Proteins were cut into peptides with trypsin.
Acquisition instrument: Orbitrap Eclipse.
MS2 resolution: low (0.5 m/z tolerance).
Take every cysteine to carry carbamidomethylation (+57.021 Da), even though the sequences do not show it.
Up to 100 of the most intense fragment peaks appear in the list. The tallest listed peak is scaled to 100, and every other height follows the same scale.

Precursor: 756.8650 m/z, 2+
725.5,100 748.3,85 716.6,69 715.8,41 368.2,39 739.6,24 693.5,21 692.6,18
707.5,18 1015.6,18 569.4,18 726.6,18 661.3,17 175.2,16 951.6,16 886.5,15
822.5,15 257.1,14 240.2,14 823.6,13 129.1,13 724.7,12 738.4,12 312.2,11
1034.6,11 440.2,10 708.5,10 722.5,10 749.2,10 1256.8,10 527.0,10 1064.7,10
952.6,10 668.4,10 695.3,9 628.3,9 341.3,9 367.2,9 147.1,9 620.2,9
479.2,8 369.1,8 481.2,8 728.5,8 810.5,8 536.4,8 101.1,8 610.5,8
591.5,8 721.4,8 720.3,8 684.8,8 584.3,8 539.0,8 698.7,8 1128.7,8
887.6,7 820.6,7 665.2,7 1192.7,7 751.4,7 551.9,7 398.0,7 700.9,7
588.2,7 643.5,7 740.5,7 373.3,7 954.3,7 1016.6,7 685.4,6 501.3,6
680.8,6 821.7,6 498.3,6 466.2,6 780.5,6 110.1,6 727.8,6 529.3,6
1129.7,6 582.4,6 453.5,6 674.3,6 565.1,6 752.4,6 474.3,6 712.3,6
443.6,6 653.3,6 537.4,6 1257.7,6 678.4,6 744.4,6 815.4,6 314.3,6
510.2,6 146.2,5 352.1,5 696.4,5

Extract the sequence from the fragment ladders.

Precursor m/z 756.8650 at 2+ works out to 1511.715 Da neutral mass.

Stepping through the y ions from the C-terminus, beginning from water plus a proton (19.018):
y1 175.2: +156.2 = R
y2 312.2: +137.0 = H
y3 440.2: +128.0 = K/Q
y4 569.4: +129.2 = E
y5 668.4: +99.0 = V
y6 815.4: +147.0 = tentatively F, or M(+15.99)
y7 886.5: +71.1 = A
y8 1015.6: +129.1 = E
y9 1128.7: +113.1 = L/I
y10 1256.8: +128.1 = K/Q
From the final y ion to the full peptide (MH+): 255.9 = tentatively K/Q + K/Q

b series, reading in from the N-terminus, initial value a proton (1.007):
b2 257.1: +256.1 = tentatively K/Q + K/Q
b4 498.3: +241.2 = possibly K/Q + L/I (order not shown)

Reading, N- to C-terminus: [gap 256.1](K/Q)LEA[gap 147.0]VE(K/Q)HR (unresolved stretches are given as masses). Each L may be isoleucine.

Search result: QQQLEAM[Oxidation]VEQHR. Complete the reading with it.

QQ accounts for the 256.1 gap (calc. 256.117).
M[Oxidation] accounts for the 147.0 gap (calc. 147.035).
Total: 1511.715 Da calculated, 1511.715 Da from the precursor.

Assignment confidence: 99%
Assignments: 101.1 = a1 | 110.1 = imm H | 175.2 = y1 | 240.2 = b2-17 | 257.1 = b2 | 312.2 = y2 | 367.2 = b3-18 | 368.2 = b3-17 | 369.1 = b3-17+i | 440.2 = y3 | 481.2 = b4-17 | 498.3 = b4 | 569.4 = y4 | 610.5 = b5-17 | 668.4 = y5 | 748.3 = precursor-18^2 | 815.4 = y6 | 886.5 = y7 | 887.6 = y7+i | 1015.6 = y8 | 1016.6 = y8+i | 1128.7 = y9 | 1129.7 = y9+i | 1256.8 = y10 | 1257.7 = y10+i